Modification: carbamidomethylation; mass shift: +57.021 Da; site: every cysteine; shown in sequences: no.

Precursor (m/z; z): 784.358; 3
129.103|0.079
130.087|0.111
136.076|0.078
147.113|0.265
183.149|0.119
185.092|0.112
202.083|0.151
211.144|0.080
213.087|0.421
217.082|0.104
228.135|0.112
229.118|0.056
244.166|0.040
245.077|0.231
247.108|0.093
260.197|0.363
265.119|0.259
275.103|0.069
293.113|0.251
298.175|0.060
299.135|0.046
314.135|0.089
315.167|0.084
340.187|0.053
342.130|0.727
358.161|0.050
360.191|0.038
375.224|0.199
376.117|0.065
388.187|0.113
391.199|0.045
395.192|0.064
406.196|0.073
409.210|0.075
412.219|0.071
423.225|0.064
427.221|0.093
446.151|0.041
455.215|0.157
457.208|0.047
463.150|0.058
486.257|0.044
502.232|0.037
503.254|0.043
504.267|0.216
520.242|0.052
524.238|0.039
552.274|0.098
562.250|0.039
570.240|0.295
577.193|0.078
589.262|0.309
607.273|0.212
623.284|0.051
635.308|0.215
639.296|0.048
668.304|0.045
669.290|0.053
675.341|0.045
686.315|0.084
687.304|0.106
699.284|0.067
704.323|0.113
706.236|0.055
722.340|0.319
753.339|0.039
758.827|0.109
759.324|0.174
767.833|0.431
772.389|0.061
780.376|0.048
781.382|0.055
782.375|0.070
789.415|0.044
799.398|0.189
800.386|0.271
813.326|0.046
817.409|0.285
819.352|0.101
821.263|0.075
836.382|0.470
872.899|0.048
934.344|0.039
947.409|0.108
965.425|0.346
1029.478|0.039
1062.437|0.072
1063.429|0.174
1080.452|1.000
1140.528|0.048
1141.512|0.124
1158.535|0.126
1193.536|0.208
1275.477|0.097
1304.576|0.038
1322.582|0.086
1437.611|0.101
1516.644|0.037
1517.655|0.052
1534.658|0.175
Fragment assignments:
147.11: y1 +K
260.20: y2 +I
375.22: y3 +D
504.27: y4 +E
635.31: y5 +M
722.34: y6 +S
836.38: y7 +N
965.43: y8 +E
1080.45: y9 +D
1193.54: y10 +I
1322.58: y11 +E
1437.61: y12 +D
1534.66: y13 +P
767.83: y13^2
872.90: y15^2 +PL
293.11: b2 +EY
406.20: b3 +L
520.24: b4 +N
607.27: b5 +S
704.32: b6 +P
817.41: b7 +L
1158.54: b10 +PDE
129.10: y1-H2O
130.09: y1-NH3
486.26: y4-H2O
819.35: y7-NH3
947.41: y8-H2O
1062.44: y9-H2O
1063.43: y9-NH3
1304.58: y11-H2O
1516.64: y13-H2O
758.83: y13-H2O^2
759.32: y13-NH3^2
275.10: b2-H2O
388.19: b3-H2O
502.23: b4-H2O
589.26: b5-H2O
686.32: b6-H2O
687.30: b6-NH3
799.40: b7-H2O
800.39: b7-NH3
1140.53: b10-H2O
1141.51: b10-NH3
265.12: a2
789.42: a7
183.15: internal PL-CO
185.09: internal SP
202.08: internal NS
211.14: internal PL
213.09: internal PD
217.08: internal DE-CO
228.14: internal LN
229.12: internal ID
245.08: internal DE
298.18: internal SPL
299.14: internal NSP
315.17: internal LNS
342.13: internal PDE
358.16: internal DEI
376.12: internal MED
391.20: internal YLN
412.22: internal LNSP
423.23: internal PLPD
446.15: internal DENS
455.22: internal LPDE
463.15: internal SMED
570.24: internal PDEID
699.28: internal PDEIDE
136.08: immonium Y
1517.66: y13-H2O iso1
Leading candidate: EYLNSPLPDEIDENSMEDIK
How sure: secure, 99%
Modifications: none; Calculated monoisotopic mass: 2350.0522 Da; Bonds covered: 18 of 19

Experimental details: Sample from Homo sapiens. These are HCD spectra.